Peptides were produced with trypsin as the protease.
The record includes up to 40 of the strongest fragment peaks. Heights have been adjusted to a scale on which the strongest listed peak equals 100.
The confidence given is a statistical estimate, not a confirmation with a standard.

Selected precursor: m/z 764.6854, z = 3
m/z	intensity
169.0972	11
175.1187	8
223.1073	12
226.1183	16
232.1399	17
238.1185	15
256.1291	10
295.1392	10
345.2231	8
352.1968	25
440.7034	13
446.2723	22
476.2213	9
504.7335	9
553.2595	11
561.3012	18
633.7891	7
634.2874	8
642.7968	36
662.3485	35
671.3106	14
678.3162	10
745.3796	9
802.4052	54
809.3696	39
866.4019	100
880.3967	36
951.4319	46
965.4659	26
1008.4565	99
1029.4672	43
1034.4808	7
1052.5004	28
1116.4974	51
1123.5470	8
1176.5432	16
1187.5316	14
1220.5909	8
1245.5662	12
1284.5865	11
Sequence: TLHPDNMAAGPASYGM[+15.9949]TDTLGR
Probability correct: 99%
PTMs: oxidation on M16; Formula: C95H150N28O34S2; Precursor error: +1.4 ppm; Precursor neutral mass: 2291.034 Da; Order not shown by the fragments: T1-H3, P4-N6, G15-M16
Matched peaks:
- y1, 175.1187
- y2, 232.1399
- y3, 345.2231
- y4, 446.2723
- y5, 561.3012
- y6, 662.3485
- y8, 866.4019
- y9, 1029.4672
- y10, 1116.4974
- y11, 1187.5316
- y12, 1284.5865
- y12++, 642.7968
- y13++, 671.3106
- b3, 352.1968
- b6, 678.3162
- b7, 809.3696
- b8, 880.3967
- b8++, 440.7034
- b9, 951.4319
- b9++, 476.2213
- b10, 1008.4565
- b10++, 504.7335
- b11++, 553.2595
- b12, 1176.5432
- y7-CH4SO, 745.3796
- y8-CH4SO, 802.4052
- y9-CH4SO, 965.4659
- y10-CH4SO, 1052.5004
- y12-CH4SO, 1220.5909
- y12-H2O++, 633.7891
- y12-NH3++, 634.2874
- b13-H2O, 1245.5662
- int(PA), 169.0972
- int(AGP), 226.1183
- int(PAS-H2O), 238.1185
- int(PAS), 256.1291